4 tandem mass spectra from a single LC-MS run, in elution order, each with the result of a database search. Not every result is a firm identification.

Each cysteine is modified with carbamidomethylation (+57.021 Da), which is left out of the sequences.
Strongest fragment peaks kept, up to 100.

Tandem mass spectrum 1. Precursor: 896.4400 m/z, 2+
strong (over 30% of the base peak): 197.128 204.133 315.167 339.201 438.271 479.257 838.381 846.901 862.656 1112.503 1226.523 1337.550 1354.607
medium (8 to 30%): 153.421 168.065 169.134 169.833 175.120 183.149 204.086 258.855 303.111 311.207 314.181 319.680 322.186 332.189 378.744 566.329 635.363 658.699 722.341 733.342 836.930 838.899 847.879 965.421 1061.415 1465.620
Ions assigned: 204.133 = y2 +GK; 332.189 = y3 +Q; 479.257 = y4 +F; 722.341 = y6 +N[Deamidated]Q; 965.421 = y8 +QD; 1112.503 = y9 +F; 1226.523 = y10 +N; 1354.607 = y11 +Q; 846.901 = y14^2 +PLQ; 197.128 = b2 +VP; 438.271 = b4 +LQ; 566.329 = b5 +Q; 314.181 = y3-H2O; 315.167 = y3-NH3; 1337.550 = y11-NH3; 1465.620 = y12-NH3; 838.381 = y14-NH3^2; 169.134 = a2; 339.201 = int. PLQ
Putative peptide: VPLQQNFQDN[Deamidated]QFQGK
Estimated confidence: toss-up, 60%
Next best: VPLQQNFQDNQ[Deamidated]FQGK - long shot, 35%

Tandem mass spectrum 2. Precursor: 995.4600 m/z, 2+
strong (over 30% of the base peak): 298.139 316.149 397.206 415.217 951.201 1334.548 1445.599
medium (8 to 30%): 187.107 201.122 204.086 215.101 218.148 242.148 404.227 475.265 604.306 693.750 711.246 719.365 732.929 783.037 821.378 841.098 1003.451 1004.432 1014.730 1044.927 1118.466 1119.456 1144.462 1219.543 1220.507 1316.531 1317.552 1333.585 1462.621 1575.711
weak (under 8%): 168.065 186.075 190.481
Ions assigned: 218.148 = y2 +AK; 404.227 = y3 +W; 475.265 = y4 +A; 604.306 = y5 +E; 1004.432 = y9; 1119.456 = y10 +D; 1220.507 = y11 +T; 1334.548 = y12 +N; 1462.621 = y13 +Q; 1575.711 = y14 +L; 215.101 = b2 +DV; 316.149 = b3 +T; 415.217 = b4 +V; 201.122 = y2-NH3; 1316.531 = y12-H2O; 1445.599 = y13-NH3; 298.139 = b3-H2O; 397.206 = b4-H2O; 187.107 = a2; 242.148 = int. LQ
Putative peptide: DVTVLQNTDGNNN[Deamidated]EAWAK
Estimated confidence: toss-up, 40%
Next best: DVTVLQNTDGN[Deamidated]NNEAWAK - long shot, 30%; DVTVLQNTDGNN[Deamidated]NEAWAK - long shot, 20%; DVTVLQN[Deamidated]TDGNNNEAWAK - long shot, 5%

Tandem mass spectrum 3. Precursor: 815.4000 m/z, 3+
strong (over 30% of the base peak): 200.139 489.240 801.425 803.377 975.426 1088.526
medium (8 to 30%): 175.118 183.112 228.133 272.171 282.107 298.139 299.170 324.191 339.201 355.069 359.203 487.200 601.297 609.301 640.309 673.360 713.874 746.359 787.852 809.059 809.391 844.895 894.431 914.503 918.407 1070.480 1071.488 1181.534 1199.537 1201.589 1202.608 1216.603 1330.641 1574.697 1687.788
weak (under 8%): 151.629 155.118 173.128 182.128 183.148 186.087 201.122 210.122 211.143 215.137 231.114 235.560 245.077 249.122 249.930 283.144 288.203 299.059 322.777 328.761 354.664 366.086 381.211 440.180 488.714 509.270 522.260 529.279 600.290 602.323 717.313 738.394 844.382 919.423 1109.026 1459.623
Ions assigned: 175.118 = y1 +R; 272.171 = y2 +P; 359.203 = y3 +S; 522.260 = y4 +Y; 609.301 = y5 +S; 746.359 = y6 +H; 803.377 = y7 +G; 918.407 = y8 +D; 975.426 = y9 +G; 1088.526 = y10 +L; 1201.589 = y11 +L; 601.297 = y11^2; 1330.641 = y12 +E; 1574.697 = y14 +DE; 787.852 = y14^2; 1687.788 = y15 +I; 228.133 = b2 +QV; 1070.480 = y10-H2O; 1071.488 = y10-NH3; 210.122 = b2-H2O; 324.191 = b3-NH3; 381.211 = b4-NH3; 509.270 = b5-NH3; 640.309 = b6-NH3; 738.394 = b7-H2O; 200.139 = a2; 809.059 = prec-H2O^3; 809.391 = prec-NH3^3; 186.087 = int. GQ; 231.114 = int. MV; 245.077 = int. DE; 299.170 = int. LGQ; 487.200 = int. IDEE
Putative peptide: QVLGQMVIDEELLGDGHSYSPR picked at isotope +1
Estimated confidence: likely, 80%
Next best: QVLGQ[Deamidated]MVIDEELLGDGHSYSPR - long shot, 10%

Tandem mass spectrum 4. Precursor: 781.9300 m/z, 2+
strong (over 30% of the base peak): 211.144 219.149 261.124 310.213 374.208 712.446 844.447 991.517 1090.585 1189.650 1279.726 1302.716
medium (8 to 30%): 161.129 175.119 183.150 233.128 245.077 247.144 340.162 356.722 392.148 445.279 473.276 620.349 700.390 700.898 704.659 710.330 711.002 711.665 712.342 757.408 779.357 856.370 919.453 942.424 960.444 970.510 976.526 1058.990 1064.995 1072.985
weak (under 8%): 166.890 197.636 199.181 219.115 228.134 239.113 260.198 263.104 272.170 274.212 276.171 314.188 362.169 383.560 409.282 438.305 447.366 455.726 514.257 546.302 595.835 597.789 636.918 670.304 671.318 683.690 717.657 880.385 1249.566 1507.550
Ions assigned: 175.119 = y1 +R; 620.349 = y6; 757.408 = y7 +H; 844.447 = y8 +S; 991.517 = y9 +F; 1090.585 = y10 +V; 1189.650 = y11 +V; 1302.716 = y12 +L; 700.390 = y13^2 +P; 261.124 = b2 +YP; 374.208 = b3 +L; 473.276 = b4 +V; 546.302 = y5-NH3; 233.128 = a2; 445.279 = a4; 183.150 = int. PL-CO; 211.144 = int. PL; 219.115 = int. AF; 219.149 = int. VF-CO; 228.134 = int. GLG; 247.144 = int. VF; 310.213 = int. PLV; 409.282 = int. PLVV; 700.898 = y13^2 13C
Putative peptide: YPLVVFSHGLGAFR
Estimated confidence: near certain, 99%

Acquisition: Biological source: Homo sapiens. The sample: material: monocyte culture supernatant (secretome); method: SDS-PAGE in-gel digest, nanoLC-MS/MS Q Exactive HCD, label-free. Digestion of the proteins employed trypsin. Fragmentation | HCD.